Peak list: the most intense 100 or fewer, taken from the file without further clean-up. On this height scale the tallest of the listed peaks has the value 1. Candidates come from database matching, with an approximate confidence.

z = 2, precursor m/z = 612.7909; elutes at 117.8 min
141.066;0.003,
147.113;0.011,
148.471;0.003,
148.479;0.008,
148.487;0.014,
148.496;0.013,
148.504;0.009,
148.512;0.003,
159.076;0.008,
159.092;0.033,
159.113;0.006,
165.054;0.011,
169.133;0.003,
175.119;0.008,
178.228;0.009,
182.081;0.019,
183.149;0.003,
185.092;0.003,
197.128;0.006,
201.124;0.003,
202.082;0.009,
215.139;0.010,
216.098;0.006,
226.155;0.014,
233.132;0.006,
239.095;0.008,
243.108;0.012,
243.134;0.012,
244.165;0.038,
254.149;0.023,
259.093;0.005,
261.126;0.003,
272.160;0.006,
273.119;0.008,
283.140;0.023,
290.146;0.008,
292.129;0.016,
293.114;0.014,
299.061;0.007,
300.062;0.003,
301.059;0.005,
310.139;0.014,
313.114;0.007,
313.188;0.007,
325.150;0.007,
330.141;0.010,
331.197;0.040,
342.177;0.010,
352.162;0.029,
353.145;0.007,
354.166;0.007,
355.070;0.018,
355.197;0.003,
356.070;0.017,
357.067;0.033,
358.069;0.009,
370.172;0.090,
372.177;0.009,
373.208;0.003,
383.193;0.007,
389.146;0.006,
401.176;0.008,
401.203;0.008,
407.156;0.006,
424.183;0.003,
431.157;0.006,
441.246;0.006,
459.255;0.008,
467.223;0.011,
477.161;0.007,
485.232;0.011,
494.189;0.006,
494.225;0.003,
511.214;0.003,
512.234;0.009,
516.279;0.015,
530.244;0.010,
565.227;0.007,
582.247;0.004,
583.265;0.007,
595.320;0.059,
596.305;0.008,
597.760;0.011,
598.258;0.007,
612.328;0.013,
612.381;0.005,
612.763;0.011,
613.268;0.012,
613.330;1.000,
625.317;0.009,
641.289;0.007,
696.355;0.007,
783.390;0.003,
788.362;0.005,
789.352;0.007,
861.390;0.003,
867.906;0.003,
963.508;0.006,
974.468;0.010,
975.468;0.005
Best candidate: GTIEELASNQY 99%
Modified residues: none
Molecular formula: C52H81N13O21
Monoisotopic mass: 1223.5670 Da
Precursor error: +0.2 ppm
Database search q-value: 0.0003
Protein's organism: Mus musculus
Cleavage: one end was not made by the enzyme
Residues whose order the peaks leave open: G1-T2
Peak annotations: 182.081 [y1 +Y]; 310.139 [y2 +Q]; 424.183 [y3 +N]; 511.214 [y4 +S]; 582.247 [y5 +A]; 159.076 [b2 +GT]; 272.160 [b3 +I]; 401.203 [b4 +E]; 530.244 [b5 +E]; 292.129 [y2-18]; 293.114 [y2-17]; 407.156 [y3-17]; 494.189 [y4-17]; 565.227 [y5-17]; 141.066 [b2-18]; 254.149 [b3-18]; 383.193 [b4-18]; 512.234 [b5-18]; 625.317 [b6-18]; 696.355 [b7-18]; 783.390 [b8-18]; 244.165 [a3]; 373.208 [a4]; 273.119 [internal-ASN]; 330.141 [internal-SNQ]; 354.166 [internal-IEE-18]; 372.177 [internal-IEE]; 401.176 [internal-ASNQ]

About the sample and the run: The sample was obtained from Mus musculus. Experimental condition: strain: TSGFP trophoblast stem cell line; material: trophoblast stem cells; genotype: Tbl1x-3xFlag overexpression; treatment: PD0325901; dose: 3 µM; extract: anti-FLAG co-immunoprecipitation of nuclear extract, on-bead digest; method: Orbitrap Fusion Lumos. The proteins had been digested by trypsin. Fragmentation type: HCD.